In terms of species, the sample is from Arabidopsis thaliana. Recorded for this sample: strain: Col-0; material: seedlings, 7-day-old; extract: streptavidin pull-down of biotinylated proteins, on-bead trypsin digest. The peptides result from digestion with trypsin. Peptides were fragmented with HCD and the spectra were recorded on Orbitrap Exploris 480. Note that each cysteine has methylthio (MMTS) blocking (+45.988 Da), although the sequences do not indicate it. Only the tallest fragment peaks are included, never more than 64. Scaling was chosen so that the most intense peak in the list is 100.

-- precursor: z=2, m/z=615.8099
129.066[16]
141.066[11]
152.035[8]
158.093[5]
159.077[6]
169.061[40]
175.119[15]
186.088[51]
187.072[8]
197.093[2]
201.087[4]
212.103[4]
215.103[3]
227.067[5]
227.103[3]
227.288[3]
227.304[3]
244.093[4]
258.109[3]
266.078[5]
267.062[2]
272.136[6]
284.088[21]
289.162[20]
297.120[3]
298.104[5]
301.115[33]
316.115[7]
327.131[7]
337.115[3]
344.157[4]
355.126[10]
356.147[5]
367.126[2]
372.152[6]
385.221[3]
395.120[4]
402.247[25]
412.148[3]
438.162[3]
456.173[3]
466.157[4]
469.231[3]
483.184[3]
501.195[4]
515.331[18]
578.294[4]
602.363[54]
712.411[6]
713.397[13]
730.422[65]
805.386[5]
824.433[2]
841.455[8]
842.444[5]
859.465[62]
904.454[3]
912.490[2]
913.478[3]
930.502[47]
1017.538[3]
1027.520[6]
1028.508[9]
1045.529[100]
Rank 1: GQDAEQSLLNR, probability 99%
PTMs: none | Intensity explained: 85% | Bonds covered: 9 of 10 | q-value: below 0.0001 | Neutral mass: 1229.605 Da
Annotation: 158.09 a2; 159.08 int DA-CO; 169.06 b2-NH3; 175.12 y1; 186.09 b2; 187.07 int DA; 201.09 int AE; 244.09 int QD; 258.11 int EQ; 272.14 y2-NH3; 284.09 b3-NH3; 289.16 y2; 298.10 int DAE-H2O; 301.12 b3; 316.12 int DAE; 344.16 a4; 355.13 b4-NH3; 372.15 b4; 385.22 y3-NH3; 402.25 y3; 483.18 b5-H2O; 501.20 b5; 515.33 y4; 578.29 y10-H2O++; 602.36 y5; 712.41 y6-H2O; 713.40 y6-NH3; 730.42 y6; 841.46 y7-H2O; 842.44 y7-NH3; 859.47 y7; 912.49 y8-H2O; 913.48 y8-NH3; 930.50 y8; 1027.52 y9-H2O; 1028.51 y9-NH3; 1045.53 y9